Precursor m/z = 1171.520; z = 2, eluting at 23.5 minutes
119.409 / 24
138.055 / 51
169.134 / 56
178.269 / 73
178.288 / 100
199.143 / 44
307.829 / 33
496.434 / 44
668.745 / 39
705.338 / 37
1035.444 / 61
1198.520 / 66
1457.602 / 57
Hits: {"VVAPVC[Carbamidomethyl]GSDASTYSNEC[Carbamidomethyl]ELQR": "about even, 60%", "none of these": "about even, 40%"}
Precursor neutral mass: 2341.025 Da
Peak annotations:
  199.143 b2
  705.338 y5
  1035.444 y8
  1198.520 y9

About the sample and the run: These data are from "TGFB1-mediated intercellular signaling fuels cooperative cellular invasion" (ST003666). Sampled organism(s): Homo sapiens. Sample conditions: material: conditioned medium; strain: follower subpopulation. The proteins underwent trypsin digestion. Note that the data were acquired on Thermo Orbitrap Fusion Lumos Tribrid with HCD fragmentation.